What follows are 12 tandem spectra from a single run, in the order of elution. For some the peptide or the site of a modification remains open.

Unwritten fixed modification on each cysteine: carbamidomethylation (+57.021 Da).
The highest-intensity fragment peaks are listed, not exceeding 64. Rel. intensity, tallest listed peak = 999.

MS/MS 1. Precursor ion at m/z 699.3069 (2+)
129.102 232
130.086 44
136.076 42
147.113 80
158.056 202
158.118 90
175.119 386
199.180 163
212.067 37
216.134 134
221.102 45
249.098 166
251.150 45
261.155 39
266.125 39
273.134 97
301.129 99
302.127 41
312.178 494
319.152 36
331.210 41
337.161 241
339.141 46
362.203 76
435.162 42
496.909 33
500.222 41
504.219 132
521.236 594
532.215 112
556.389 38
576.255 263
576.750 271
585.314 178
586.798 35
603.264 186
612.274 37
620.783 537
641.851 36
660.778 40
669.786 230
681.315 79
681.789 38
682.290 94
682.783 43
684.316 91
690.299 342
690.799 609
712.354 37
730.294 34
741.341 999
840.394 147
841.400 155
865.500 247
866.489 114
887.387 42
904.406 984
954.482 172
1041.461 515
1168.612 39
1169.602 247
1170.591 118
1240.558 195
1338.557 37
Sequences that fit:
1) [Acetyl]-DAQHYGGWEHR	90%
Chemical formula: C61H80N20O19 | Intensity explained: 56% | Cleavages seen: 7 of 10 | Protein's organism: Homo sapiens
Peak assignments: {"136.08": "immonium Y", "175.12": "y1", "266.13": "QH internal", "273.13": "HY-28 internal", "301.13": "HY internal", "312.18": "y2", "337.16": "AQH internal", "500.22": "AQHY internal", "521.24": "y8^2+", "576.26": "y9-18^2+", "576.75": "y9-17^2+", "612.27": "y10-17^2+", "620.78": "y10^2+", "684.32": "y5", "690.30": "precursor-18^2+", "741.34": "y6", "904.41": "y7", "1041.46": "y8", "1240.56": "y10"}

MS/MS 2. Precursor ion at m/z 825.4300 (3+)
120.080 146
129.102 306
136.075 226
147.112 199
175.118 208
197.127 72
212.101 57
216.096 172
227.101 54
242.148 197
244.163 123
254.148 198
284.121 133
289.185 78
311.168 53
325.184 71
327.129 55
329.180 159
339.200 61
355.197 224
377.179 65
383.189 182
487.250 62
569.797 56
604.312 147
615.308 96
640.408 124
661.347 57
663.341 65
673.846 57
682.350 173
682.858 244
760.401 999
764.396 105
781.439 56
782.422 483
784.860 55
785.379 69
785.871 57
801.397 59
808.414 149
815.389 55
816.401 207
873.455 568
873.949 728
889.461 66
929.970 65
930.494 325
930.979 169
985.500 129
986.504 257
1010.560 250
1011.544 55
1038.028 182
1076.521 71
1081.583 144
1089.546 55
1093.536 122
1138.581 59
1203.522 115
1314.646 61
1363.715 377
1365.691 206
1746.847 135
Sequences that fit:
1) ASLQSQLPEGVPQHQLPPQYQK picked at isotope +1	85%
2) other	15%
Chemical formula: C110H173N31O34 | Intensity explained: 55% | Cleavages seen: 8 of 21 | Protein's organism: Homo sapiens
Peak assignments: {"129.10": "y1-18", "136.08": "immonium Y", "147.11": "y1", "244.16": "a3", "254.15": "b3-18", "284.12": "PEG internal", "311.17": "SLQ-18 internal", "325.18": "VPQ internal", "329.18": "SLQ internal", "339.20": "QLP internal", "383.19": "b4-17", "487.25": "b5", "569.80": "y9^2+", "615.31": "b6", "663.34": "y5", "673.85": "y11-17^2+", "682.35": "y11^2+", "682.86": "y11^2+ isotope", "760.40": "y6", "808.41": "b8-17", "816.40": "y14-17^2+", "873.46": "y15^2+", "873.95": "y15^2+ isotope", "985.50": "y17-17^2+", "1093.54": "b11-17", "1138.58": "y9", "1363.72": "y11"}

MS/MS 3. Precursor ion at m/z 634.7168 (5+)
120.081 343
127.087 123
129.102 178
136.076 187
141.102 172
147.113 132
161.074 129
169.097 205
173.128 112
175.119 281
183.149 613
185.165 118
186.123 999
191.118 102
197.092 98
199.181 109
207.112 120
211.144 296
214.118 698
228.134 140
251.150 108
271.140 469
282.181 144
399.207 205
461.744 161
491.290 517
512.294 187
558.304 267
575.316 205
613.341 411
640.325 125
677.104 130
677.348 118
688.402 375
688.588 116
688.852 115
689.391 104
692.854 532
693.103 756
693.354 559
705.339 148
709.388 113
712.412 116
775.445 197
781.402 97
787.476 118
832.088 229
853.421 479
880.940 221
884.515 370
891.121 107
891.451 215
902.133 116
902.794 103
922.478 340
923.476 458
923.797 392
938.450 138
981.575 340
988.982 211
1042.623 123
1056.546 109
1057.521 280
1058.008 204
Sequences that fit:
1) NVGMPIAM[Oxidation]LLHTDGAHERPGGDATVTISHR	65%
2) NVGM[Oxidation]PIAMLLHTDGAHERPGGDATVTISHR	30%
Protein's organism: Homo sapiens
Peak assignments (first sequence): {"175.12": "y1", "186.12": "a2", "197.09": "b2-17", "214.12": "b2", "271.14": "b3", "282.18": "PIA internal", "399.21": "y3", "512.29": "y4", "613.34": "y5", "705.34": "b13^2+", "712.41": "y6", "853.42": "y24^3+", "880.94": "y17^2+", "891.12": "y25^3+", "891.45": "y25^3+ isotope", "923.48": "y26^3+", "938.45": "y18^2+", "988.98": "y19^2+", "1056.55": "b10", "1057.52": "b20^2+"}

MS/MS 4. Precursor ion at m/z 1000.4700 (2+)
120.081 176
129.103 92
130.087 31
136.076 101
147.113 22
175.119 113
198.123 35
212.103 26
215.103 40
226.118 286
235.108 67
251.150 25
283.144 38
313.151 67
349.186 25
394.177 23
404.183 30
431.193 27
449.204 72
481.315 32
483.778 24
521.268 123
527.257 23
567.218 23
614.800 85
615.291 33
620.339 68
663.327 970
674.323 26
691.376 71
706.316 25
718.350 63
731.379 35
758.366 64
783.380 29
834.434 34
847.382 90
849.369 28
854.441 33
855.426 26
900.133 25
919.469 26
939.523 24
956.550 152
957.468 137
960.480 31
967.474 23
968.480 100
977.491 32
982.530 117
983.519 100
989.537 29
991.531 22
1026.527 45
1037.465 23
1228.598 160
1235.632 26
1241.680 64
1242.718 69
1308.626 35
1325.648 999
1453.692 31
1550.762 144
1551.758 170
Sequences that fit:
1) VDFSPQPPYNYAVTASSR picked at isotope +1	70%
2) VDFSPQ[Deamidated]PPYNYAVTASSR	20%
Protein's organism: Homo sapiens
Peak assignments (first sequence): {"120.08": "immonium F", "136.08": "immonium Y", "175.12": "y1", "198.12": "PQ-28 internal", "215.10": "b2", "226.12": "PQ internal", "235.11": "FS internal", "313.15": "SPQ internal", "349.19": "y3", "431.19": "b4-18", "449.20": "b4", "521.27": "y5", "614.80": "y11^2+", "620.34": "y6", "663.33": "y12^2+", "674.32": "b6", "691.38": "y7", "706.32": "PPYNYA internal", "718.35": "y13-18^2+", "854.44": "y8", "968.48": "y9", "1228.60": "y11", "1308.63": "y12-17", "1325.65": "y12", "1453.69": "y13", "1550.76": "y14", "1551.76": "y14 isotope"}

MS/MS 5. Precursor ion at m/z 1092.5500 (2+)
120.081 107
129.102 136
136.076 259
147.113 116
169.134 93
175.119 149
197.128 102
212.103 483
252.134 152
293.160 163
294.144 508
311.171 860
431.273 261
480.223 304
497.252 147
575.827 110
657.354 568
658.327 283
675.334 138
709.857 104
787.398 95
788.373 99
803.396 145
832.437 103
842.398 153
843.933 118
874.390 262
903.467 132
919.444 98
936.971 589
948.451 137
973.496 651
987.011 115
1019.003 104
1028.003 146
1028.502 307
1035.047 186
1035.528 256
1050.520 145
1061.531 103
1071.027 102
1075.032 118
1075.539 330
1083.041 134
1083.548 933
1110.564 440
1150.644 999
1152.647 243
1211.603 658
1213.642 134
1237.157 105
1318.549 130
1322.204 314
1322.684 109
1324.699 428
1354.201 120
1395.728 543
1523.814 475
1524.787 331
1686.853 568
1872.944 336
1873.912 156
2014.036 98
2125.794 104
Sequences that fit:
1) NPVWYQALTHGLNEEQRK picked at isotope +1	90%
Chemical formula: C97H147N29O29 | Intensity explained: 54% | Cleavages seen: 11 of 17 | Protein's organism: Homo sapiens
Peak assignments: {"129.10": "y1-18", "136.08": "immonium Y", "147.11": "y1", "169.13": "PV-28 internal", "197.13": "PV internal", "212.10": "b2", "293.16": "b3-18", "294.14": "b3-17", "311.17": "b3", "431.27": "y3", "480.22": "b4-17", "497.25": "b4", "788.37": "b6", "803.40": "y6", "843.93": "y14^2+", "936.97": "y15^2+", "973.50": "y8", "1019.00": "b17^2+", "1083.04": "precursor-18^2+", "1083.55": "precursor-17^2+", "1110.56": "y9", "1211.60": "y10", "1324.70": "y11", "1395.73": "y12", "1686.85": "y14", "1872.94": "y15"}

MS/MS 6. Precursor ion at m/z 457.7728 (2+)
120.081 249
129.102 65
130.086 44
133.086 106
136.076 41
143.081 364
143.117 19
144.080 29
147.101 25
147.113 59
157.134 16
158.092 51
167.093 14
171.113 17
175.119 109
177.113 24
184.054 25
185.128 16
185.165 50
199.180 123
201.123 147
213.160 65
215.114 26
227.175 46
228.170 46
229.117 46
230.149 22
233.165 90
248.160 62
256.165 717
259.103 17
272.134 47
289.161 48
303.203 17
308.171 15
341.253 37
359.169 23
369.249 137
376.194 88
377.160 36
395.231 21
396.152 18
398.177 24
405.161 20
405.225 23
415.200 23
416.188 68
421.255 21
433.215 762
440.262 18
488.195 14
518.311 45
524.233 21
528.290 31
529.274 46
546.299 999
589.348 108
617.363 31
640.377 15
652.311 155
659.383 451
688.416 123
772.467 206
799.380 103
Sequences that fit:
1) [Carbamyl]-VLIIGSGGR	99%
Chemical formula: C39H71N13O12 | Intensity explained: 69% | Cleavages seen: 7 of 8 | Protein's organism: Homo sapiens
Peak assignments: {"143.08": "b1", "143.12": "IG-28 internal", "158.09": "y1-17", "171.11": "IG internal", "175.12": "y1", "199.18": "LI-28 internal", "215.11": "y2-17", "227.18": "LI internal", "228.17": "a2", "256.17": "b2", "259.10": "GSGG internal", "272.13": "y3-17", "289.16": "y3", "341.25": "a3", "359.17": "y4-17", "369.25": "b3", "376.19": "y4", "415.20": "y5-18", "416.19": "y5-17", "433.22": "y5", "528.29": "y6-18", "529.27": "y6-17", "546.30": "y6", "659.38": "y7", "772.47": "y8"}

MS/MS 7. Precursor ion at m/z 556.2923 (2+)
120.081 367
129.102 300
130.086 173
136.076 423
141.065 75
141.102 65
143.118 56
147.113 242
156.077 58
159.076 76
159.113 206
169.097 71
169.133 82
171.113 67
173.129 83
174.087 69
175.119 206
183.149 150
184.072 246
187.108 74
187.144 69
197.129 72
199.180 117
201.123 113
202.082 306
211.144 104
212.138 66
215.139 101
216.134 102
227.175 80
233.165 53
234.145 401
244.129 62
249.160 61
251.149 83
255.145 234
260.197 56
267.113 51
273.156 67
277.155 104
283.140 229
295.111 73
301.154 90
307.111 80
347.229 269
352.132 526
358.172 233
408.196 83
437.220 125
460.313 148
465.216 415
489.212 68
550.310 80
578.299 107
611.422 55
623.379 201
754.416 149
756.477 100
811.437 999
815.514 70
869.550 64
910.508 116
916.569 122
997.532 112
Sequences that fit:
1) [Carbamyl]-ASVGMYLISK	99%
Chemical formula: C49H82N12O15S | Intensity explained: 71% | Cleavages seen: 9 of 9 | Protein's organism: Homo sapiens
Peak assignments: {"129.10": "y1-18", "130.09": "y1-17", "136.08": "immonium Y", "147.11": "y1", "159.11": "SV-28 internal", "169.10": "SV-18 internal", "173.13": "IS-28 internal", "174.09": "a2", "184.07": "b2-18", "187.11": "SV internal", "199.18": "LI-28 internal", "201.12": "IS internal", "202.08": "b2", "216.13": "y2-18", "227.18": "LI internal", "234.15": "y2", "244.13": "SVG internal", "249.16": "YL-28 internal", "273.16": "a3", "277.16": "YL internal", "283.14": "b3-18", "295.11": "MY internal", "301.15": "b3", "347.23": "y3", "352.13": "GMY internal", "358.17": "b4", "408.20": "MYL internal", "460.31": "y4", "465.22": "GMYL internal", "489.21": "b5", "623.38": "y5", "754.42": "y6", "811.44": "y7", "910.51": "y8", "997.53": "y9"}

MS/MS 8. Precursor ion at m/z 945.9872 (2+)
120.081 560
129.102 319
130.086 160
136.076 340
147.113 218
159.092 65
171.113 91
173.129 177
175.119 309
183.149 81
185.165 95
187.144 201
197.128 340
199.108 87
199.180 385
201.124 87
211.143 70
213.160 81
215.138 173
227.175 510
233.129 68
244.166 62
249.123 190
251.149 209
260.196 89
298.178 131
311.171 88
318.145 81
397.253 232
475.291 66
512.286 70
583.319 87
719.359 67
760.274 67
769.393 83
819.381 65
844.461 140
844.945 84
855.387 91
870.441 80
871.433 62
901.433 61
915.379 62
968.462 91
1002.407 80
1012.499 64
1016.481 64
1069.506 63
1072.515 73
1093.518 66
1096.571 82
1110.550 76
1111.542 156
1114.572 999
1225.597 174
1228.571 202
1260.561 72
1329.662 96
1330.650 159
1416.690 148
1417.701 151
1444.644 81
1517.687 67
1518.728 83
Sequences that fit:
1) LLFTSSQPFTWADHLK	99%
Chemical formula: C90H131N21O24 | Intensity explained: 52% | Cleavages seen: 11 of 15 | Protein's organism: Homo sapiens
Peak assignments: {"120.08": "immonium F", "129.10": "y1-18", "130.09": "y1-17", "147.11": "y1", "159.09": "immonium W", "199.18": "a2", "227.18": "b2", "249.12": "FT internal", "251.15": "HL internal", "260.20": "y2", "397.25": "y3", "475.29": "b4", "512.29": "y4", "583.32": "y5", "769.39": "y6", "870.44": "y7", "1096.57": "y9-18", "1114.57": "y9", "1225.60": "y10-17", "1329.66": "y11", "1416.69": "y12", "1417.70": "y12 isotope"}

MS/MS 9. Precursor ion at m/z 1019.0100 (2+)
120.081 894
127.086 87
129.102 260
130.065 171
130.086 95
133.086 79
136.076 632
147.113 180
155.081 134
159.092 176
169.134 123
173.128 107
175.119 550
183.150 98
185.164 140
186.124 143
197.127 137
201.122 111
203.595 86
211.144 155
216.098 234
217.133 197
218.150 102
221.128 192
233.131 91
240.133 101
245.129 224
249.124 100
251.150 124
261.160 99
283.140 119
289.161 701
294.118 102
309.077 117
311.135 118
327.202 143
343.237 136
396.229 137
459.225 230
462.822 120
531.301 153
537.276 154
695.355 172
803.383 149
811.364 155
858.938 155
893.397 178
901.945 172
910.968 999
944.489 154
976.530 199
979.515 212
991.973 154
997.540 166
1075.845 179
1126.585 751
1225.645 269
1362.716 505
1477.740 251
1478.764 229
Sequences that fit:
1) SQPFVDHVFTFTILDNR picked at isotope +1	90%
Chemical formula: C94H138N24O27 | Intensity explained: 51% | Cleavages seen: 8 of 16 | Protein's organism: Homo sapiens
Peak assignments: {"120.08": "immonium F", "175.12": "y1", "216.10": "b2", "217.13": "PF-28 internal", "221.13": "FT-28 internal", "245.13": "PF internal", "249.12": "FT internal", "289.16": "y2", "459.23": "PFVD internal", "695.36": "PFVDHV internal", "811.36": "b7", "910.97": "y15^2+", "979.52": "y8", "1126.59": "y9", "1225.65": "y10", "1362.72": "y11", "1477.74": "y12"}

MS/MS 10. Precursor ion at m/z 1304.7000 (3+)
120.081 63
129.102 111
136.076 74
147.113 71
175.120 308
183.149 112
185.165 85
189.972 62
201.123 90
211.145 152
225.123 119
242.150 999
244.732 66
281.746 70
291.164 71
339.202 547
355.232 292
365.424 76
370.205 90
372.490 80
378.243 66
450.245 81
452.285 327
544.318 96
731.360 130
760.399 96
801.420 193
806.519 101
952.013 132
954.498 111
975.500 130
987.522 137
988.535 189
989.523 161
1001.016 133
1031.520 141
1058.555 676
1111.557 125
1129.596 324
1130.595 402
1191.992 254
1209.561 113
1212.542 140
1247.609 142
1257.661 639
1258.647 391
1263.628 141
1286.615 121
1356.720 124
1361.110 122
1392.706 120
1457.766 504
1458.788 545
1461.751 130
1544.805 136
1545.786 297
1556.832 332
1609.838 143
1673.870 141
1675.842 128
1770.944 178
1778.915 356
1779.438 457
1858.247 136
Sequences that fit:
1) LQLPIQIQQSSAVQTHQIQN[Deamidated]VVTVQAASVQEQLQR	60%
2) LQLPIQIQQSSAVQTHQIQNVVTVQAASVQEQLQR picked at isotope +1	5%
3) other	35%
Peak assignments (first sequence): {"175.12": "y1", "183.15": "LP-28 internal", "201.12": "VT internal", "211.15": "LP internal", "225.12": "b2-17", "242.15": "b2", "339.20": "QLP internal", "355.23": "b3", "370.21": "QIQ internal", "452.29": "b4", "544.32": "y4", "801.42": "y6", "806.52": "b7", "987.52": "y8", "1058.56": "y9", "1129.60": "y10", "1130.60": "y20-17^2+", "1257.66": "y11", "1356.72": "y12", "1457.77": "y13", "1544.81": "y28-18^2+", "1556.83": "y14", "1770.94": "y16", "1779.44": "y32^2+"}

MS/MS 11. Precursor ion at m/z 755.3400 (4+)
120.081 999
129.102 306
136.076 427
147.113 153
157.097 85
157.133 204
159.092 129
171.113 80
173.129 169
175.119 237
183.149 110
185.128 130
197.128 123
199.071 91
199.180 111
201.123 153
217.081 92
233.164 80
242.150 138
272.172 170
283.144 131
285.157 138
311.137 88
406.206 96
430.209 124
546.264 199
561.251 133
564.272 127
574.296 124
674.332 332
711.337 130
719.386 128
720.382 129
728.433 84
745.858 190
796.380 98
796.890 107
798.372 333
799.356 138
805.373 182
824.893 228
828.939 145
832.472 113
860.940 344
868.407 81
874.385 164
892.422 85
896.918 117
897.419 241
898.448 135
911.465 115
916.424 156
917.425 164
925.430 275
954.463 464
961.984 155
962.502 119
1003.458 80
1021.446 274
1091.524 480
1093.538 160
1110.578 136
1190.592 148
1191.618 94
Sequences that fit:
1) MPFGQLMSEFGGSGTGGWVHGVSFSASGSR picked at isotope +1	90%
Chemical formula: C132H193N37O41S2 | Intensity explained: 58% | Cleavages seen: 18 of 29 | Protein's organism: Homo sapiens
Peak assignments: {"120.08": "immonium F", "129.10": "GV-28 internal", "157.10": "GV internal", "159.09": "immonium W", "175.12": "y1", "199.07": "SE-18 internal", "217.08": "SE internal", "242.15": "QL internal", "406.21": "y4", "430.21": "PFGQ internal", "546.26": "y11^2+", "561.25": "b5", "564.27": "y6", "674.33": "b6", "711.34": "y7", "745.86": "y15^2+", "796.38": "y16^2+", "798.37": "y8", "805.37": "b7", "824.89": "y17^2+", "868.41": "y18^2+", "874.39": "b8-18", "896.92": "y19^2+", "897.42": "y19^2+ isotope", "916.42": "y20-18^2+", "925.43": "y20^2+", "954.46": "y10", "1021.45": "b9", "1091.52": "y11", "1190.59": "y12"}

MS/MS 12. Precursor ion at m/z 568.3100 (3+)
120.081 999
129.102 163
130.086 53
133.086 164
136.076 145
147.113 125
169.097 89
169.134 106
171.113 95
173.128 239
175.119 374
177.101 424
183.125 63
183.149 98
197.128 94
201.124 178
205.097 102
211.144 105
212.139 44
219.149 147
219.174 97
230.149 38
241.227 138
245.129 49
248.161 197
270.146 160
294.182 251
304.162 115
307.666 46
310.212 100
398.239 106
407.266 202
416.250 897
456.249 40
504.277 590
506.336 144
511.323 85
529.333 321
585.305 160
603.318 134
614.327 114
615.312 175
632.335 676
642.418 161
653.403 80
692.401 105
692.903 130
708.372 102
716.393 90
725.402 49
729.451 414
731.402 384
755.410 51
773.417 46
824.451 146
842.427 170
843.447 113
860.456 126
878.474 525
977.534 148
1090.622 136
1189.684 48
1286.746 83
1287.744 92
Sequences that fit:
1) GFNPPVLVFVQSIER picked at isotope +1	45%
2) GFN[Deamidated]PPVLVFVQSIER	45%
Protein's organism: Homo sapiens
Peak assignments (first sequence): {"120.08": "immonium F", "169.13": "PV-28 internal", "173.13": "SI-28 internal", "175.12": "y1", "177.10": "a2", "197.13": "PV internal", "201.12": "SI internal", "205.10": "b2", "294.18": "PPV internal", "304.16": "y2", "307.67": "y5-18^2+", "310.21": "PVL internal", "407.27": "PPVL internal", "504.28": "y4", "506.34": "PPVLV internal", "614.33": "y5-18", "615.31": "y5-17", "632.34": "y5", "653.40": "PPVLVF internal", "692.40": "y12^2+", "692.90": "y12^2+ isotope", "708.37": "b7-17", "725.40": "b7", "731.40": "y6", "860.46": "y7-18", "878.47": "y7", "977.53": "y8", "1090.62": "y9", "1189.68": "y10", "1286.75": "y11", "1287.74": "y11 isotope"}

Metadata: This sample is of Homo sapiens origin. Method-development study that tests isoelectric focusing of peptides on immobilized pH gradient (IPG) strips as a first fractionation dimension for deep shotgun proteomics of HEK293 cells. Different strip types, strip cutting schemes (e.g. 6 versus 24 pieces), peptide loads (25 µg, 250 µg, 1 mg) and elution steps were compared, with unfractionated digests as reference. The protease used was trypsin. These are HCD spectra.